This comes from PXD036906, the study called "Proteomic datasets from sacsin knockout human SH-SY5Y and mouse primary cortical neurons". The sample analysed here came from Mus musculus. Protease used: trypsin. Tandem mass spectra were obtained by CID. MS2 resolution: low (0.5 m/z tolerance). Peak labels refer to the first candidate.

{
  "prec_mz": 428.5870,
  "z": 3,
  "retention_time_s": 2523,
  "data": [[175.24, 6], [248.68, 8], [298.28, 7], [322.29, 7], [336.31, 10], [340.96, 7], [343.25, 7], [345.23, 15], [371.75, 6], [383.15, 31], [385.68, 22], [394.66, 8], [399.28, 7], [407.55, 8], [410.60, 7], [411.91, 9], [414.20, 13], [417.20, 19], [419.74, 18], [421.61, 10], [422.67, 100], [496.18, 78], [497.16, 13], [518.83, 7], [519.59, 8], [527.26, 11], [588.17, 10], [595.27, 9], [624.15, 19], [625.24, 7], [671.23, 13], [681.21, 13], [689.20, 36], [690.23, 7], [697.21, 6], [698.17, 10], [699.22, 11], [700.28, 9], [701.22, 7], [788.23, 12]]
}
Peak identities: y3 +HAR at 383.15 | y4 +L at 496.18 | y4 2+ at 248.68 | y5 +V at 595.27 | y5 2+ at 298.28 | b3 +(tmt)-MLN at 588.17 | b4 +T at 689.20 | b4 2+ at 345.23 | b5 +V at 788.23 | b5 2+ at 394.66 | b7 2+ +LH at 519.59 | b4-H2O at 671.23 | b4-H2O 2+ at 336.31 | b5-H2O 2+ at 385.68 | prec-H2O 3+ at 422.67 | y4 isotope at 497.16 | b4 isotope at 690.23
Peptide call: (tmt)-MLNTVLHAR [99%]
Modified residues: a TMT 6/10/11-plex tag on the N-terminus | Intensity explained: 63% | Backbone bonds with an ion: 5 of 8 | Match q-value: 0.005 | Source protein: Protein arginine N-methyltransferase 1 (Prmt1, Q9JIF0) | Protein positions: 173-181 | Species: Mus musculus | Observed mass: 1282.739 Da